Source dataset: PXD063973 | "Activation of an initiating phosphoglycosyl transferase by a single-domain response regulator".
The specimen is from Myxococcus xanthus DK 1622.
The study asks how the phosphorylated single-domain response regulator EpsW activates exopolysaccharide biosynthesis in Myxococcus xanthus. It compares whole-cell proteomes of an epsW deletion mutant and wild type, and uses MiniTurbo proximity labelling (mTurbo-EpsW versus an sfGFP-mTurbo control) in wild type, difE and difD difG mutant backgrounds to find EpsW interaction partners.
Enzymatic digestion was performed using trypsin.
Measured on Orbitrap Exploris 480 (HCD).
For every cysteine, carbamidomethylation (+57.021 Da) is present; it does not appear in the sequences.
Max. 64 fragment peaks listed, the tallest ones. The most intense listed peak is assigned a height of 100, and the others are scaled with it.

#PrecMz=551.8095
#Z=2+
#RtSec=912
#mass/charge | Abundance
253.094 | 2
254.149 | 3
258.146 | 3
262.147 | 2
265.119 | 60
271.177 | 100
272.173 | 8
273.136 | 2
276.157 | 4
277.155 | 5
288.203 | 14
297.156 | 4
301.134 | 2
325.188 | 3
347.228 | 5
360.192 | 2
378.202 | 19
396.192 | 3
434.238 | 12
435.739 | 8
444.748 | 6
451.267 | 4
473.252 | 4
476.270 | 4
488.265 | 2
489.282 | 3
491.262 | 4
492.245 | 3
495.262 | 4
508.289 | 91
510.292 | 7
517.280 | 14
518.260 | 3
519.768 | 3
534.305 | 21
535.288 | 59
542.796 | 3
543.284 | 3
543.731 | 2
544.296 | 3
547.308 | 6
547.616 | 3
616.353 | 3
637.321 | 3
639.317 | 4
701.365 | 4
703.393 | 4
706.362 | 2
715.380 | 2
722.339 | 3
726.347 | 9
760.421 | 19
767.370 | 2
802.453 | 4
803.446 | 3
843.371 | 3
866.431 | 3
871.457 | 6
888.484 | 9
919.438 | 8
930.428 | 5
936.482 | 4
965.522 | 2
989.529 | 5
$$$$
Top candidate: ITQGGVAELSK
Est. probability: 90%
Modifications: none | Molecular formula: C47H83N13O17 | Monoisotopic mass: 1101.6030 Da | Precursor mass error: +1.3 ppm | Intensity explained: 13% | Bond coverage: 7 of 10 | Observed mass: 1101.604 Da | Order not fixed by the main ion series: G5-V6, L9-K11
Ions assigned: b3-H2O 325.188, y3 347.228, y9-H2O^2 435.739, y9^2 444.748, y4 476.270, y10^2 495.262, precursor-H2O^2 542.796, y5 547.308, y7 703.393, y8 760.421, y9-NH3 871.457, y9 888.484, y10 989.529